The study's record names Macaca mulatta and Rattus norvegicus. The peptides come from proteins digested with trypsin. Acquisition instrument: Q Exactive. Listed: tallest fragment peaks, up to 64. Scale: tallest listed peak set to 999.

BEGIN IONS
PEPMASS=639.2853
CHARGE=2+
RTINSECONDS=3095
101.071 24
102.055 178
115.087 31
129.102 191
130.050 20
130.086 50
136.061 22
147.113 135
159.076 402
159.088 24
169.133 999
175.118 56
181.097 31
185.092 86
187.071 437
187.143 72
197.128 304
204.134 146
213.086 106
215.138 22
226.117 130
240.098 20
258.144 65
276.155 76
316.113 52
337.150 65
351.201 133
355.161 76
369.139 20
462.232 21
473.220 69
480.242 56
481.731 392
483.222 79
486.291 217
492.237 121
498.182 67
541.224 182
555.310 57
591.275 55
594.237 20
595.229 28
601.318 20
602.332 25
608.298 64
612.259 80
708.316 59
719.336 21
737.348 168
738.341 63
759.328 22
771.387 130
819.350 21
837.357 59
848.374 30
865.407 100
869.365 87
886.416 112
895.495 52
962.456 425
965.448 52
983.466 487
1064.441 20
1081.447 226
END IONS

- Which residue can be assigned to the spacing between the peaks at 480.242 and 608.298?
  The peaks are 128.056 apart, matching glutamine (Q) with residue mass 128.059.

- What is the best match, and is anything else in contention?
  {"DAEPQEQEFGK": 0.99}

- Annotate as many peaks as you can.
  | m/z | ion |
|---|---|
| 187.071 | b_2 |
| 962.456 | y_8 |
| 159.076 | a_2 |
| 481.731 | y_8(2+) |
| 129.102 | y_1-H2O |
| 541.224 | b_5 |
| 102.055 | E immonium |
| 737.348 | y_6 |
| 204.134 | y_2 |
| 147.113 | y_1 |
| 351.201 | y_3 |
| 865.407 | y_7 |
| 612.259 | PQEQE internal |
| 483.222 | PQEQ internal |
| 355.161 | EPQ internal |
| 473.220 | y_8-NH3(2+) |
| 337.150 | EPQ-H2O internal |
| 608.298 | y_5 |
| 480.242 | y_4 |
| 591.275 | y_5-NH3 |
| 316.113 | b_3 |
| 130.086 | y_1-NH3 |
| 848.374 | y_7-NH3 |
| 101.071 | Q immonium |
| 759.328 | PQEQEF internal |
| 462.232 | y_4-H2O |
| 719.336 | y_6-H2O |

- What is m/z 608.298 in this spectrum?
  It is y_5 at m/z 608.298: the last 5 residues (QEFGK), charge 1+.

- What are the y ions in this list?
  y1, y2, y3, y4, y5, y6, y7 and y8.

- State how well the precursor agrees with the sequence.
  Theoretical m/z = 639.2859, thus error = -0.9 ppm.

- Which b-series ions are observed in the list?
  b2, b3 and b5.